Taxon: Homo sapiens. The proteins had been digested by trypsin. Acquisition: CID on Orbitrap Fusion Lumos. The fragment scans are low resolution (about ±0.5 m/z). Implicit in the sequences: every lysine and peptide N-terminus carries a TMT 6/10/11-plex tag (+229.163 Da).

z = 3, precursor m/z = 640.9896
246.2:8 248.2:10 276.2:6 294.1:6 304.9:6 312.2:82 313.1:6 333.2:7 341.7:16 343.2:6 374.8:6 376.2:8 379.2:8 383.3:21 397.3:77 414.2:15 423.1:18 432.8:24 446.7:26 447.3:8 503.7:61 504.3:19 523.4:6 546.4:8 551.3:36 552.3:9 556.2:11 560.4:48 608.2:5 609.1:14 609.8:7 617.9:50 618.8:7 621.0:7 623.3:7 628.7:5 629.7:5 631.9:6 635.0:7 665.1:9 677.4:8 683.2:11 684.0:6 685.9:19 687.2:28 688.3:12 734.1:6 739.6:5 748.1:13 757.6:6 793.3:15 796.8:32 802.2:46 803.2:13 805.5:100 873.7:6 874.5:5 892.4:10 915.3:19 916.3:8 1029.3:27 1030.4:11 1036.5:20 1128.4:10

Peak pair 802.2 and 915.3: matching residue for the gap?
Measured gap 113.1 versus residue mass 113.1: a match to leucine or isoleucine (L/I).

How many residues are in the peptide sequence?
It contains 15 residues.

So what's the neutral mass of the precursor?
1919.947 Da = 3 × (m/z − 1.00728).

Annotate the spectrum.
{"y_2 +HR": 312.2, "y_4 +ED": 556.2, "y_5 +M": 687.2, "y_6 +D": 802.2, "y_7 +L": 915.3, "y_8 +N": 1029.3, "y_9 +V": 1128.4, "y_10^2 +Q": 628.7, "y_12^2 +GG": 685.9, "b_1 +L": 343.2, "b_2 +A": 414.2, "b_3 +H": 551.3, "b_3^2": 276.2, "b_4 +G": 608.2, "b_5 +G": 665.1, "b_5^2": 333.2, "b_6 +Q": 793.3, "b_6^2": 397.3, "b_7 +V": 892.4, "b_7^2": 446.7, "b_8^2 +N": 503.7, "b_9^2 +L": 560.4, "b_10^2 +D": 617.9, "b_11^2 +M": 683.2, "b_12^2 +E": 748.1, "b_13^2 +D": 805.5, "y_2-H2O": 294.1, "b_13-H2O^2 or b_13-NH3^2": 796.8, "parent-H2O^3": 635.0, "b_3 13C": 552.3, "y_5 13C": 688.3, "y_6 13C": 803.2, "y_7 13C": 916.3, "y_8 13C": 1030.4}

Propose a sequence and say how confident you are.
LAHGGQVNLDMEDHR [high, 99%]

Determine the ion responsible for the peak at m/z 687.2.
The signal at m/z 687.2 corresponds to y_5, namely the last 5 residues (MEDHR), charge 1+.

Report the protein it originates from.
NSFL1 cofactor p47 (NSFL1C, Q9UNZ2), residues 225 to 239.

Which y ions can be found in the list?
y2, y4, y5, y6, y7, y8, y9, y10 and y12.